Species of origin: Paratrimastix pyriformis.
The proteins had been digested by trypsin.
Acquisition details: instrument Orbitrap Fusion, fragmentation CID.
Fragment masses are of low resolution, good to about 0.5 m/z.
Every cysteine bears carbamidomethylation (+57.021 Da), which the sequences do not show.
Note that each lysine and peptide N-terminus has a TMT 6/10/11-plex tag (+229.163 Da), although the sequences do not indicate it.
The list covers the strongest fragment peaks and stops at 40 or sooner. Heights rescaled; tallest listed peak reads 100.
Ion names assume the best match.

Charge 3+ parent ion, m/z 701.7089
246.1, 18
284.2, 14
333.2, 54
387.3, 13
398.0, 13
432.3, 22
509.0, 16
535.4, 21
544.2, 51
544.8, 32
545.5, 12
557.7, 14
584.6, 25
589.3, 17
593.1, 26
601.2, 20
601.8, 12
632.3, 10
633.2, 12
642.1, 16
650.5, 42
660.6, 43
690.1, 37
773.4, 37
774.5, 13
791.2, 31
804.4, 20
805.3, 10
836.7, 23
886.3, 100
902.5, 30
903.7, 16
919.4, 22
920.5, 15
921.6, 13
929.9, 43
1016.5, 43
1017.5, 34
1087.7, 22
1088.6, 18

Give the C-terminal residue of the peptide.
Arginine, i.e. R.

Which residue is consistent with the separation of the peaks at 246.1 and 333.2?
Taking the difference yields 87.1, in agreement with serine (S), residue mass 87.0.

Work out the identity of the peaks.
  246.1 y(2)
  333.2 y(3)
  432.3 y(4)
  804.4 y(7)
  919.4 y(8)
  1087.7 y(10)
  544.2 y(10)(2+)
  601.2 y(11)(2+)
  589.3 b(3)
  773.4 b(5)
  387.3 b(5)(2+)
  902.5 b(6)
  1016.5 b(7)
  557.7 b(8)(2+)
  593.1 b(9)(2+)
  650.5 b(10)(2+)
  836.7 b(13)(2+)
  886.3 b(14)(2+)
  929.9 b(15)(2+)
  535.4 y(10)-18(2+)
  774.5 b(5) 13C
  805.3 y(7) 13C
  920.5 y(8) 13C
  1017.5 b(7) 13C
  1088.6 y(10) 13C

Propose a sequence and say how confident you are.
M[Oxidation]IVAIENPADVCIVSAR
Confidence in the match: 0.99
Close rivals: none close

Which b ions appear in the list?
b3, b5, b6, b7, b8, b9, b10, b13, b14 and b15.

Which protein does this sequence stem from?
Small ribosomal subunit protein uS2 (PAPYR_6278, A0ABQ8UFG5), residues 375 to 391.

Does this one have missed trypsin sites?
No missed sites.